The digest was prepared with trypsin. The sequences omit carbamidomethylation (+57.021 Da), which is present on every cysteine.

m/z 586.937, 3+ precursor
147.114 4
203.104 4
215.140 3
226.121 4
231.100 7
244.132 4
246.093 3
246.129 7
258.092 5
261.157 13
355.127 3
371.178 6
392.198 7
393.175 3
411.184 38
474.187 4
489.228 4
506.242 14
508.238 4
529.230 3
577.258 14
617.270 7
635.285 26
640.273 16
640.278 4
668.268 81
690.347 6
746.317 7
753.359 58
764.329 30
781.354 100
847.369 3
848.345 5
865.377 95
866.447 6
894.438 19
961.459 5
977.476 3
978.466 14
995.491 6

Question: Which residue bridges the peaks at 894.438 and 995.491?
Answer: The spacing comes out at 101.053. That corresponds to threonine (T), residue mass 101.048.

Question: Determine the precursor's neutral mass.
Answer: 1757.789 Da, calculated as (m/z − 1.00728) × 3.

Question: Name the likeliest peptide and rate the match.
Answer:
* CIHPCIITEENMNK | confident, 99%

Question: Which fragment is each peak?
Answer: 147.114 = y1, 261.157 = y2, 392.198 = y3, 506.242 = y4, 635.285 = y5, 764.329 = y6, 865.377 = y7, 978.466 = y8, 411.184 = b3, 508.238 = b4, 668.268 = b5, 781.354 = b6, 894.438 = b7, 995.491 = b8, 244.132 = y2-NH3, 617.270 = y5-H2O, 746.317 = y6-H2O, 847.369 = y7-H2O, 848.345 = y7-NH3, 393.175 = b3-H2O, 977.476 = b8-H2O, 246.129 = a2, 640.273 = a5, 753.359 = a6, 866.447 = a7, 203.104 = int TE-CO, 215.140 = int IT, 231.100 = int TE, 246.093 = int NM, 258.092 = int PC, 371.178 = int PCI, 474.187 = int TEEN